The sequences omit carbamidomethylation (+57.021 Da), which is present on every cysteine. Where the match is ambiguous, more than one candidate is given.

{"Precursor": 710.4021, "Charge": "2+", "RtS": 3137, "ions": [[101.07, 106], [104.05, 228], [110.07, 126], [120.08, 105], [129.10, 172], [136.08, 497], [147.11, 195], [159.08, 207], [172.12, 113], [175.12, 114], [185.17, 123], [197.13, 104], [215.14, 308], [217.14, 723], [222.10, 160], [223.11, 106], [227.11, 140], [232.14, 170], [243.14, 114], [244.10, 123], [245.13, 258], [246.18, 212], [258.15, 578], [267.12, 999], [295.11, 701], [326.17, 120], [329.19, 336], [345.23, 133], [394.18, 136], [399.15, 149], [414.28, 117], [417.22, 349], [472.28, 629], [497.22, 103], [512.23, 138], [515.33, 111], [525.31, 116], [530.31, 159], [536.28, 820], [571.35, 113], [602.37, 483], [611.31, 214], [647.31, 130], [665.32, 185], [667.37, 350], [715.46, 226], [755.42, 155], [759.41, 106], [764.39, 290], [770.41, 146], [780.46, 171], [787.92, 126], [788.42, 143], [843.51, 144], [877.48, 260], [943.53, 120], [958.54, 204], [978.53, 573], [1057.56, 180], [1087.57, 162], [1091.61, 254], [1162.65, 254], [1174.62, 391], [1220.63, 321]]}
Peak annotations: 147.11 = y1 +K, 536.28 = y4 +PYE, 665.32 = y5 +E, 764.39 = y6 +V, 877.48 = y7 +L, 978.53 = y8 +T, 1091.61 = y9 +L, 1162.65 = y10 +A, 159.08 = b2 +TG, 258.15 = b3 +V, 329.19 = b4 +A, 129.10 = y1-H2O, 647.31 = y5-H2O, 525.31 = b6-H2O, 326.17 = internal-VEP, 136.08 = imm(Y)
Interpretation: TGVALTLVEPYEK, probability 99%
Modifications: none
Elemental formula: C65H106N14O21
Precursor error: +16.9 ppm
Intensity explained: 32%
Cleavages seen: 9 of 12
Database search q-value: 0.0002
Observed mass: 1418.790 Da
Probable second peptide in the scan: MYVCGPTVYNYIHIGNAR, 3+, precursor 710.02. Ions: 175.12 = y1, 295.11 = b2, 394.18 = b3, 417.22 = y4, 530.31 = y5, 667.37 = y6, 780.46 = y7, 943.53 = y8, 1057.56 = y9, 1220.63 = y10

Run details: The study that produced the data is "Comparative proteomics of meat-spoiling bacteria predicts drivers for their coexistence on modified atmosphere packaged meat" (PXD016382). Conditions of this sample: material: bacterial cells; medium: meat simulation medium; time: exponential growth phase. Digestion was done with trypsin. Acquired on Q Exactive HF-X with HCD.